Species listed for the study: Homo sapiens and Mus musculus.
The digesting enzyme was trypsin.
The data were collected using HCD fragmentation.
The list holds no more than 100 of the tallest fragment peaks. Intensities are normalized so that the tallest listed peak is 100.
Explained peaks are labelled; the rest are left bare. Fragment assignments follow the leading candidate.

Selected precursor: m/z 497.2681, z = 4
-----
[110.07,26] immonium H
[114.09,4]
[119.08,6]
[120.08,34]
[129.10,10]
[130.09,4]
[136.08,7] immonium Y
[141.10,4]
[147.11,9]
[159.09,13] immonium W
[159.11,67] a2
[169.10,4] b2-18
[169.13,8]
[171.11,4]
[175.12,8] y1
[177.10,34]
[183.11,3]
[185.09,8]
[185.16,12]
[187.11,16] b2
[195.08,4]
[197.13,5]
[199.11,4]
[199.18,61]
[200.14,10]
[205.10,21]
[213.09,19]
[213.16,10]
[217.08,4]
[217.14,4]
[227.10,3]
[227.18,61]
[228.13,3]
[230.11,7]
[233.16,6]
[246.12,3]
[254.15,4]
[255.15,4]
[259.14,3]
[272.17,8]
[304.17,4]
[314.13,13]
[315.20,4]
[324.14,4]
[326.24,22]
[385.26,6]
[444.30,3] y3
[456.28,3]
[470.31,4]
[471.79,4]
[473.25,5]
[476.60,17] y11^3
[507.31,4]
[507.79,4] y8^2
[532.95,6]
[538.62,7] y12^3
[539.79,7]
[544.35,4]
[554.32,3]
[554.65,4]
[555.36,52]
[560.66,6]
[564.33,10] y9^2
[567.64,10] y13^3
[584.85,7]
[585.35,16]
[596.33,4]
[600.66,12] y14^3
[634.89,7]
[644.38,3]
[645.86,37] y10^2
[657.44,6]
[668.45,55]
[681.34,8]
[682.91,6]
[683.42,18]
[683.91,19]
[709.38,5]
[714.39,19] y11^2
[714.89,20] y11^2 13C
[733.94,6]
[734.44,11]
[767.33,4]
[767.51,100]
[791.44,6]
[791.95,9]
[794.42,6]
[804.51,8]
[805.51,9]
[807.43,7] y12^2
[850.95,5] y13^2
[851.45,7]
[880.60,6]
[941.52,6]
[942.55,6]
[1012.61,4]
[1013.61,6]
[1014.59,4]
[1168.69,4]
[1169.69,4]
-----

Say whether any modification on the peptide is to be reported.
No modification to report.

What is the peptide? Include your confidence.
SVVSWHYLVNEIDRIR
Estimated confidence: 0.99
Further peaks fit a co-eluting peptide: GFVPDTPVGVAHFLLQRK (4+), giving 147.11 y1, 205.10 b2, 304.17 b3, 544.35 y4, 657.44 y5, 804.51 y6, 1012.61 y8, 1168.69 y10